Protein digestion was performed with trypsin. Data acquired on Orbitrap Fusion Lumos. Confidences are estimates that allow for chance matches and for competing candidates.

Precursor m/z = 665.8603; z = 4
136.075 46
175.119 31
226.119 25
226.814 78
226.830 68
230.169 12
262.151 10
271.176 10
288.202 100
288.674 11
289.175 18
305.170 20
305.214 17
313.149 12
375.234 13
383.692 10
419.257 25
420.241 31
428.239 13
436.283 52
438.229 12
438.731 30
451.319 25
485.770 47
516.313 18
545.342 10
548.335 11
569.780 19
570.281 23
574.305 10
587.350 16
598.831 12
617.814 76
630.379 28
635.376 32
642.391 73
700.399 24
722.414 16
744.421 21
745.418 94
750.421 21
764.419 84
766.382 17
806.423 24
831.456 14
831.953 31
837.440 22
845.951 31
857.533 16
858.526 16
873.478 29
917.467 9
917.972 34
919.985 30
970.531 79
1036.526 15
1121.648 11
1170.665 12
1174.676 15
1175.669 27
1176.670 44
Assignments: y1 +R at 175.119, y2 +L at 288.202, y4 +ID at 516.313, y5 +A at 587.350, y7 +SA at 745.418, y8 +Q at 873.478, y9 +P at 970.531, y9²⁺ at 485.770, b1 +[+304.2071]-N at 419.257, b3 +W[+3.9949]I at 722.414, b4 +D at 837.440, b5²⁺ +K[+304.2071] at 635.376, b7²⁺ +EE at 764.419, b8²⁺ +Y at 845.951, y2-NH3 at 271.176, y8-H2O²⁺ at 428.239, internal-PQS at 313.149, internal-DK[+304.2071]EE at 806.423, imm(Y) at 136.075, whole tag at 305.214
Candidates, best first: {"[+304.2071]-NW[+3.9949]IDK[+304.2071]EEYPQSAAIDLR": "90%"}
Mods: a TMTpro tag on the N-terminus, oxidation to kynurenine on W2 and a TMTpro tag on K5
Elemental formula: C106[13C]14H188N26[15N]4O37
Mass error: +0.7 ppm
Measured neutral mass: 2659.412 Da
Residues the ladder does not order: W2-I3, S11-A12, I14-D15